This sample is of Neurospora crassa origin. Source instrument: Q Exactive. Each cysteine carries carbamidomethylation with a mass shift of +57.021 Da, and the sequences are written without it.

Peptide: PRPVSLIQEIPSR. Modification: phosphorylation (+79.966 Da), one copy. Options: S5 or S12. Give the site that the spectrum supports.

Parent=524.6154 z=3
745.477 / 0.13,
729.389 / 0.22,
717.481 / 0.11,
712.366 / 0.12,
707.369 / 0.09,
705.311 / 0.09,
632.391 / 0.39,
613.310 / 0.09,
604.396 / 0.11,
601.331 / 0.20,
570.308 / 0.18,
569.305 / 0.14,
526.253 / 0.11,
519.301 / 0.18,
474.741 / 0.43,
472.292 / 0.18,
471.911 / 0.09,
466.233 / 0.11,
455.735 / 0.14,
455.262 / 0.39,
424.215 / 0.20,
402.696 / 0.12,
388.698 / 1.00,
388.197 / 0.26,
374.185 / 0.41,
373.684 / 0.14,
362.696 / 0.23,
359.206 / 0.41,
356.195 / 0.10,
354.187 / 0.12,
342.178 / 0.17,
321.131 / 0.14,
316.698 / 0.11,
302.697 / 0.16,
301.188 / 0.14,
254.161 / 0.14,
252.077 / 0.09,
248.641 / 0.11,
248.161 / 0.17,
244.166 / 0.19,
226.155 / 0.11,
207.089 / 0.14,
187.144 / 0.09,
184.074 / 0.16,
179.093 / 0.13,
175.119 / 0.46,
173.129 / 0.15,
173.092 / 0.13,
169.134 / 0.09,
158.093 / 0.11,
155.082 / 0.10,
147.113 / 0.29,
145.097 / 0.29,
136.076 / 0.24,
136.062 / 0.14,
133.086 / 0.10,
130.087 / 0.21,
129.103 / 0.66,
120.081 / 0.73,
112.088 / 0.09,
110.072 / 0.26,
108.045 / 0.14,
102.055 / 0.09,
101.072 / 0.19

The site turns out to be S5: PRPVS[+79.9663]LIQEIPSR. y3 at 359.206, y4 at 472.292 and y5 at 601.331 can be matched with the modification on S5, but not with it on S12.

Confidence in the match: near certain, 99%
Fragment assignments: 175.119 is y1 | 359.206 is y3 | 472.292 is y4 | 601.331 is y5 | 729.389 is y6 | 254.161 is b2 | 158.093 is y1-NH3 | 342.178 is y3-NH3 | 455.262 is y4-NH3 | 356.195 is y6-H2O++ | 519.301 is b5-H3PO4 | 632.391 is b6-H3PO4 | 316.698 is b6-H3PO4++ | 745.477 is b7-H3PO4 | 101.072 is Q immonium | 102.055 is E immonium | 112.088 is R-NH3 immonium